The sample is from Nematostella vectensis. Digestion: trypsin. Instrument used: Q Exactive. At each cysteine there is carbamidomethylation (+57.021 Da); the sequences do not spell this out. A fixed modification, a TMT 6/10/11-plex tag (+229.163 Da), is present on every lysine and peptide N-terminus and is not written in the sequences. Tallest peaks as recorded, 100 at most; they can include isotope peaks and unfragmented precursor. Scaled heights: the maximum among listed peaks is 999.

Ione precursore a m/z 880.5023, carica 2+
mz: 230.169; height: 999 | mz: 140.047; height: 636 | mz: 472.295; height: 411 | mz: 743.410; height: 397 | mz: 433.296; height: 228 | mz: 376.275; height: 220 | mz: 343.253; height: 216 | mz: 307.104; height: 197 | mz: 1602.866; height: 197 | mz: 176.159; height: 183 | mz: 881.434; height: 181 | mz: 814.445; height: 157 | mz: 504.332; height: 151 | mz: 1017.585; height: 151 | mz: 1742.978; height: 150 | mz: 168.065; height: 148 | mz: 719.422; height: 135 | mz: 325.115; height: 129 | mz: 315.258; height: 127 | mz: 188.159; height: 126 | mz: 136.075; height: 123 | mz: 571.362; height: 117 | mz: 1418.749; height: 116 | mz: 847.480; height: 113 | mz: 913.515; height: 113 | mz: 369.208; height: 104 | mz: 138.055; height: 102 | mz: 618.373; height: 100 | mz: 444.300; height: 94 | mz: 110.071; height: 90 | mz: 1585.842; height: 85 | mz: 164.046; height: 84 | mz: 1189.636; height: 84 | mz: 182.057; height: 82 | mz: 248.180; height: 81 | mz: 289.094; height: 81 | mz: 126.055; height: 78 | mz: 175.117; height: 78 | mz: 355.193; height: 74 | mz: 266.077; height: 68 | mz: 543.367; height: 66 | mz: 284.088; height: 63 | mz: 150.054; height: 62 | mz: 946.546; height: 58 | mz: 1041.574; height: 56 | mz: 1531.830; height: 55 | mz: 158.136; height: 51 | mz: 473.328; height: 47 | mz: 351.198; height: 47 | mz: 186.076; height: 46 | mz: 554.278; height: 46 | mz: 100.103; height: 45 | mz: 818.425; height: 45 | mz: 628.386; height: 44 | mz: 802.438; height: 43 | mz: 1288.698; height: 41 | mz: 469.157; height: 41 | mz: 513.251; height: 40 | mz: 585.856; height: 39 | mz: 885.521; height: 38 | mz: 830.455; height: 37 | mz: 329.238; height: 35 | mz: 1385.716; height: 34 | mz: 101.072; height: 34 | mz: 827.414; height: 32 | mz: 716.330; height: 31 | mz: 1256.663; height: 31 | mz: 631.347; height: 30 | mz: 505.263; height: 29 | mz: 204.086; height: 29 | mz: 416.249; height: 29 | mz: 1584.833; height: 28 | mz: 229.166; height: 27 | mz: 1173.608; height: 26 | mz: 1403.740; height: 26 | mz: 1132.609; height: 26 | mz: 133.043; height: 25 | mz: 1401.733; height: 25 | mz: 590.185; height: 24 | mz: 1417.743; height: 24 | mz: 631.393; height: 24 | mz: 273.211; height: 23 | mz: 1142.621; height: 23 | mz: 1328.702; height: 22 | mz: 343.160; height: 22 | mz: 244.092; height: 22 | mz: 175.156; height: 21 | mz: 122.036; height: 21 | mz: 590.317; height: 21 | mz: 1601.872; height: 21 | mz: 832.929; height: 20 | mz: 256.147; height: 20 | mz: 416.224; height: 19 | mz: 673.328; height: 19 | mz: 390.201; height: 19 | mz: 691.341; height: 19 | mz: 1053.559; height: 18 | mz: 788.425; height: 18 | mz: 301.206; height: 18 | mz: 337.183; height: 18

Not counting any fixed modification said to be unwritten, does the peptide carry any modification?
No, nothing to report.

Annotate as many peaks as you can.
376.275 -> y_1 +K, 433.296 -> y_2 +G, 504.332 -> y_3 +A, 618.373 -> y_4 +N, 719.422 -> y_5 +T, 847.480 -> y_6 +Q, 946.546 -> y_7 +V, 1017.585 -> y_8 +A, 1132.609 -> y_9 +D, 1189.636 -> y_10 +G, 1288.698 -> y_11 +V, 1417.743 -> y_12 +E, 343.253 -> b_1 +L, 472.295 -> b_2 +E, 571.362 -> b_3 +V, 628.386 -> b_4 +G, 743.410 -> b_5 +D, 814.445 -> b_6 +A, 913.515 -> b_7 +V, 1041.574 -> b_8 +Q, 1142.621 -> b_9 +T, 1256.663 -> b_10 +N, 830.455 -> y_6-NH3, 315.258 -> a_1, 444.300 -> a_2, 543.367 -> a_3, 885.521 -> a_7, 244.092 -> int GDA, 343.160 -> int VGDA, 101.072 -> Imm-Q, 230.169 -> tag ion

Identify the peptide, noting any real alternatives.
LEVGDAVQTNAGK, secure

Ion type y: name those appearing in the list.
y1, y2, y3, y4, y5, y6, y7, y8, y9, y10, y11 and y12.

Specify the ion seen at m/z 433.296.
m/z 433.296 corresponds to y_2, i.e. the last 2 residues (GK), charge 1+.

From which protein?
Macro domain-containing protein (NEMVEDRAFT_v1g103533, A7S3X0), residues 56 to 68.